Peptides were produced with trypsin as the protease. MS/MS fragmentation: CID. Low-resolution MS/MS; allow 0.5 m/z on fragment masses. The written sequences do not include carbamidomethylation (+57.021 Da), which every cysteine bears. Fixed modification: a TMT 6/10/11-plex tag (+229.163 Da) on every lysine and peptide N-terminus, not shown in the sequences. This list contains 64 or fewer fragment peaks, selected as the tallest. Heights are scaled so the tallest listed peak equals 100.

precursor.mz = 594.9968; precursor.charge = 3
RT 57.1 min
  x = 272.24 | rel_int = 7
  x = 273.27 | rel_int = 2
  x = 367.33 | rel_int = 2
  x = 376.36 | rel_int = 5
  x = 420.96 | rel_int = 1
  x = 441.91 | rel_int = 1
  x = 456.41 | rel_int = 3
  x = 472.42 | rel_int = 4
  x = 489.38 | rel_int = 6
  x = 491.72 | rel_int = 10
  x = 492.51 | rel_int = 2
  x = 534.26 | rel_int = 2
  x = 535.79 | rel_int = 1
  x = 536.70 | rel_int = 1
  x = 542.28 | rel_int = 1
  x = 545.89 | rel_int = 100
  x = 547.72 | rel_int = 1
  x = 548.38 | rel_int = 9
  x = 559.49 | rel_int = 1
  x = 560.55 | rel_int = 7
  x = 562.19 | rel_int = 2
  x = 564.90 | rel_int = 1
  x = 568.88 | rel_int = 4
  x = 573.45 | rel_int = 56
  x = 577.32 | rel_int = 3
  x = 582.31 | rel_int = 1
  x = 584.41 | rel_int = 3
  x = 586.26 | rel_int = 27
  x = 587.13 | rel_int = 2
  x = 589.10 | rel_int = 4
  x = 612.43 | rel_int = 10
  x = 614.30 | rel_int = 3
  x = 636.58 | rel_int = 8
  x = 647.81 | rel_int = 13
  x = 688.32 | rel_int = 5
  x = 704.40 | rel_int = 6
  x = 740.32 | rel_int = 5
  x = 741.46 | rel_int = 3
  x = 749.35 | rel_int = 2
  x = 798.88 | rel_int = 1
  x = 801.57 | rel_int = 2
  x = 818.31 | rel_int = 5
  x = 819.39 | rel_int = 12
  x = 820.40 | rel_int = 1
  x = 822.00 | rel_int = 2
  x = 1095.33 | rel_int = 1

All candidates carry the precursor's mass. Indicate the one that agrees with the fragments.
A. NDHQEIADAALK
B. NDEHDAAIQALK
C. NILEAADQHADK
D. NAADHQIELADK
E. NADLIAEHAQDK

The answer is NDEHDAAIQALK, option B. b and y ions with a match: 6 for A, 14 for B, 4 for C, 4 for D and 4 for E.

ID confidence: secure, 99%
Peak labels: 376.36 y1+; 456.41 b6++; 489.38 y2+; 491.72 b7++; 548.38 b8++; 560.55 y3+; 612.43 b9++; 647.81 b10++; 688.32 y4+; 704.40 b11++; 801.57 y5+